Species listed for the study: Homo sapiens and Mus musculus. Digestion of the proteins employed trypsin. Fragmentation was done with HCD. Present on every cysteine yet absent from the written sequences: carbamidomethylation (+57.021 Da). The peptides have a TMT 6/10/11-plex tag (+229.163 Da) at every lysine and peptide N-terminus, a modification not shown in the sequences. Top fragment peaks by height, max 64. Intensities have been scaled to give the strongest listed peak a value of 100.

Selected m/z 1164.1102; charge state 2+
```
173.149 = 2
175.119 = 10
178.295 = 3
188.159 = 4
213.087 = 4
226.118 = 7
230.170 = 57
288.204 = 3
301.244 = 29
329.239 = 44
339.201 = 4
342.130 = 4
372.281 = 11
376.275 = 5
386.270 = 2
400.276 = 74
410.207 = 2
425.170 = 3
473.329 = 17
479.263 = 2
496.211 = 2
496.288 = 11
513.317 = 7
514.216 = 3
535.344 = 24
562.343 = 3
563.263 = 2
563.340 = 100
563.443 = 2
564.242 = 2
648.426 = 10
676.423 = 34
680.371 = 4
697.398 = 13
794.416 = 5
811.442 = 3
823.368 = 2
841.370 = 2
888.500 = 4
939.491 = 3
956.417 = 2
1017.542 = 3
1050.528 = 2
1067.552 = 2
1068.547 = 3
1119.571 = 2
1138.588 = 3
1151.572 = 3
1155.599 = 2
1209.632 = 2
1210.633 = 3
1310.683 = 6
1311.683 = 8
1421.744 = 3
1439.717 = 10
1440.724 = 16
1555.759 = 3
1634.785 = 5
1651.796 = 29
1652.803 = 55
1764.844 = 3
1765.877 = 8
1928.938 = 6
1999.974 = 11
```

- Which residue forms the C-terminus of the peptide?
  That is arginine (R).

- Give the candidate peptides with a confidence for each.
  VAYIPDETAAQQNPSPQLR
Est. probability: 99%

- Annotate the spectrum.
  b3 563.34, b2 400.28, whole tag 230.17, y15 isotope 1652.80, b1 329.24, b4 676.42, y15 1651.80, a1 301.24, a3 535.34, y13 isotope 1440.72, y6 697.40, a2 372.28, y4-NH3 496.29, y13 1439.72, a4 648.43, y1 175.12, y12 isotope 1311.68, y4 513.32, internal PQ 226.12, y12 1310.68, y15-NH3 1634.79, y7-NH3 794.42, y6-NH3 680.37, internal PQL 339.20, internal PD 213.09, b6 888.50, internal PDE 342.13, y7 811.44, y2 288.20, y10 1138.59, y9 isotope 1068.55, y11 isotope 1210.63, y8 939.49, internal PDETA 514.22, b7 1017.54, y9-NH3 1050.53, y9 1067.55, parent-NH3++ 1155.60, y11 1209.63

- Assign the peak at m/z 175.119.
  Peak m/z 175.119 -> y1: the last residue (R), charge 1+.

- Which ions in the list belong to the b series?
  b1, b2, b3, b4, b6 and b7.

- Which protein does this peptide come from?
  Insulin-like growth factor 2 mRNA-binding protein 3 (Igf2bp3, Q9CPN8, Mus musculus), residues 151 to 169.